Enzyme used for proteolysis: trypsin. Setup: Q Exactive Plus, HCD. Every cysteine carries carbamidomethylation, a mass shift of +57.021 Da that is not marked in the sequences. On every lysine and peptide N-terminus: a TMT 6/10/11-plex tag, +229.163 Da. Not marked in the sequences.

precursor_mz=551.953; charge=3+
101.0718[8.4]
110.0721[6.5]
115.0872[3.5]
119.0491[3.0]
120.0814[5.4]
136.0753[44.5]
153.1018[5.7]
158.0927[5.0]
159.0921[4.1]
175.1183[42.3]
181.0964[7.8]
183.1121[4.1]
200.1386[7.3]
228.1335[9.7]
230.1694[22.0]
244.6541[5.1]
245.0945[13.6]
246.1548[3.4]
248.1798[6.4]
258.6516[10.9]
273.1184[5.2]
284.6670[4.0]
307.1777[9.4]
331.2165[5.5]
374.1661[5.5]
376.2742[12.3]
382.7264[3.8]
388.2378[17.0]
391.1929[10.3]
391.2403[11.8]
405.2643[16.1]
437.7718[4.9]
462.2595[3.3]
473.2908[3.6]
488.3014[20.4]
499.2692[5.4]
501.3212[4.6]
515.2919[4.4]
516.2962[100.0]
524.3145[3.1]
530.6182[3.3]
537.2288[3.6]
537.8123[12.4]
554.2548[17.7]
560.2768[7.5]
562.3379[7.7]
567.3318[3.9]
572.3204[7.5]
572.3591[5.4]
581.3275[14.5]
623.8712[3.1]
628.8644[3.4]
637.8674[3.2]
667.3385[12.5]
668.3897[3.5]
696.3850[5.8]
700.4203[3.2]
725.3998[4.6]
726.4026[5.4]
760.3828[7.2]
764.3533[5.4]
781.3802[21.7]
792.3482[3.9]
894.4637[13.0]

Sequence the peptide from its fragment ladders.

Precursor: m/z 551.953; charge: 3+; neutral mass: 1652.837 Da.

y ladder as read from the C-terminus, with water plus a proton (19.018) as the base:
y1 175.1183: +156.1005 = R
y3 391.1929: +216.0746 = tentatively D + T, or E + S, order unknown
y4 554.2548: +163.0619 = Y
y5 667.3385: +113.0837 = L/I
y6 781.3802: +114.0417 = N
y7 894.4637: +113.0835 = L/I
Delta (MH+ - last y): 759.38 = a gap that this step does not resolve

Series: b; read from: N-terminus; start: a proton (1.007):
b1 331.2165: +330.2092 = T with the terminal +229.16
b2 388.2378: +57.0213 = G
b3 516.2962: +128.0584 = Q
b5 760.3828: +244.0866 = tentatively D + E, or M(+15.99) + P, order unknown

Sequence with mass gaps: TGQ<gap 244.0866>LNLY<gap 216.0746>R. Any L could be I.

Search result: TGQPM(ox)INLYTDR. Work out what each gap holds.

Gap 244.0866 -> PM(ox) (244.088)
Gap 216.0746 -> TD (216.075)
The peptide's calculated mass is 1652.839 Da.

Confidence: near certain
Fragment matches: b(3) (516.2962), immonium Y (136.0753), y(1) (175.1183), cleaved tag (230.1694), y(6) (781.3802), a(3) (488.3014), y(4) (554.2548), b(2) (388.2378), internal-PM(ox) (245.0945), y(7) (894.4637), y(5) (667.3385), y(3) (391.1929), internal-IN (228.1335), immonium Q (101.0718), internal-IN-CO (200.1386), b(5) (760.3828), b(5)-CH4SO (696.3850), b(1) (331.2165), y(3)-NH3 (374.1661), y(6)-NH3 (764.3533), b(3)-NH3 (499.2692), y(2)-NH3 (273.1184), y(1)-NH3 (158.0927), y(4)-NH3 (537.2288), prec-CH4SO+++ (530.6182)